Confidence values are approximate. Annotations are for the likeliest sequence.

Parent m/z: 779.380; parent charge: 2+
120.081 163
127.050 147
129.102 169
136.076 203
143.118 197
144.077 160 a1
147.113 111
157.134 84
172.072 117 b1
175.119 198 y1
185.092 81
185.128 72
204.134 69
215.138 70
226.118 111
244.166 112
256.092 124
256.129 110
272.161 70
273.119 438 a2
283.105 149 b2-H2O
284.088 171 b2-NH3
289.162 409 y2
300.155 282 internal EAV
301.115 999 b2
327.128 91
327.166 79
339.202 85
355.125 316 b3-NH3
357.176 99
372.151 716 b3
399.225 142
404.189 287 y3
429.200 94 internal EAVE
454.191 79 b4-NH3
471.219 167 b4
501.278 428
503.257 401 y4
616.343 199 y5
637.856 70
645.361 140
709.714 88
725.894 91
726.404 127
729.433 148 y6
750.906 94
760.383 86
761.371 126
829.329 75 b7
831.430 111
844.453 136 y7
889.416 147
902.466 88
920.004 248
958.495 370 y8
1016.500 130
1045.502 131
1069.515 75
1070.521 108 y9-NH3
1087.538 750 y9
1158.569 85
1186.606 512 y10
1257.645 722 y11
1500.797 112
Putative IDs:
  (cam)-NEAVENDLIVDNR [likely, 70%]
  NE(cam)AVENDLIVDNR [unlikely, 10%]
Measured neutral mass: 1556.745 Da

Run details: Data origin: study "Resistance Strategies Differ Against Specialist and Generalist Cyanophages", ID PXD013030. Conditions of this sample: organism: Synechococcus; treatment: cyanophage infection. The proteins underwent trypsin digestion. The instrument in this experiment was Q Exactive; ions were fragmented by HCD.